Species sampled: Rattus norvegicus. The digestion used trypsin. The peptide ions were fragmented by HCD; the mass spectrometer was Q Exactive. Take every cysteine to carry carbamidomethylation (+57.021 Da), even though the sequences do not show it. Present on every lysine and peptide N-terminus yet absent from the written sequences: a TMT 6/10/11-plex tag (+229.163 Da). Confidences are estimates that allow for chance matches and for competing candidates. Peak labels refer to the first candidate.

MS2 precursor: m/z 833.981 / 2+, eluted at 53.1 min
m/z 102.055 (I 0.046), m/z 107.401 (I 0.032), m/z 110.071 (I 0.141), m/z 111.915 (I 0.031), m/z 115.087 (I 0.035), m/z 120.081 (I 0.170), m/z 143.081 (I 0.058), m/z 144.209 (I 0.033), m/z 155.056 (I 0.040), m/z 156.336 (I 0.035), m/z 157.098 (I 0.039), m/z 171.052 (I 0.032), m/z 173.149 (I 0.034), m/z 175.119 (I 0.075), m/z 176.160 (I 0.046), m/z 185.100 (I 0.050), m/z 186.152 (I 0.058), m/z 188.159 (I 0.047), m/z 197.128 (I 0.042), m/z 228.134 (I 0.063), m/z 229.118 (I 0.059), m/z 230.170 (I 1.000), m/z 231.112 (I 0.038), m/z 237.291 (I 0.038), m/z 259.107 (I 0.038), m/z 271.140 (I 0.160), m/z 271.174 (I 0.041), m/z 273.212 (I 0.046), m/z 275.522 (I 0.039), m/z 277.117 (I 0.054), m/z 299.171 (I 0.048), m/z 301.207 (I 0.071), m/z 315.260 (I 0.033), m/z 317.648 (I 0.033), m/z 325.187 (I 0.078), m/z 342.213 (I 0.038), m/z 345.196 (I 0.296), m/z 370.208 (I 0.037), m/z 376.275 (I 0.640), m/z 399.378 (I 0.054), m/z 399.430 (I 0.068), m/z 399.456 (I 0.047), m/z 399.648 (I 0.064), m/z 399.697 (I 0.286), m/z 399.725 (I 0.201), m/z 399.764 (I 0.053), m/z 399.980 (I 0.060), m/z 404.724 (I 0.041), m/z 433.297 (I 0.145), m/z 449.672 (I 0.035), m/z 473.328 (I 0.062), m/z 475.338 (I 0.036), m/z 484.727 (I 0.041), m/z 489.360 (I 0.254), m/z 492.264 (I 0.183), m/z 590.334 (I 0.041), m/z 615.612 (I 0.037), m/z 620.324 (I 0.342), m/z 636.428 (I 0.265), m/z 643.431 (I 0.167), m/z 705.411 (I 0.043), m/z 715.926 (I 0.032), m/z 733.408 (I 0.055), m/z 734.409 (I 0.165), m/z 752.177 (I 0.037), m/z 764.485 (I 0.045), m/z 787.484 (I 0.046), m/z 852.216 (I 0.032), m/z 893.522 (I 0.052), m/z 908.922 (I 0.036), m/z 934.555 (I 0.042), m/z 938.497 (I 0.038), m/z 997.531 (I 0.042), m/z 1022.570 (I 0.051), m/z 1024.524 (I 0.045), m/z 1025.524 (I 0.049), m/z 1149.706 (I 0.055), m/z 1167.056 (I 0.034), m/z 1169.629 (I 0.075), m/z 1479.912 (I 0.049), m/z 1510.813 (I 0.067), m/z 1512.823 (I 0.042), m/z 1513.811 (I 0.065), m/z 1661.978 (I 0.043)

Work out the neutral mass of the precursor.
(m/z − 1.00728) × 2 = 1665.947 Da.

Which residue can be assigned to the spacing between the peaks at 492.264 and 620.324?
That is a gap of 128.060, so it matches glutamine (Q) (residue mass 128.059).

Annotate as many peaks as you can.
y1 (376.275), y2 (433.297), y4 (643.431), y6 (787.484), y7 (934.555), b1 (345.196), b2 (492.264), b3 (620.324), b4 (733.408), b7 (1024.524), a4 (705.411), Imm-F (120.081), intact tag (230.170), b7 13C (1025.524)

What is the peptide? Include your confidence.
DFQLFGSPLGK
Match probability: 99%

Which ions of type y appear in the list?
y1, y2, y4, y6 and y7.

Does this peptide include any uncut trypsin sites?
Zero.

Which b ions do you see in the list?
b1, b2, b3, b4 and b7.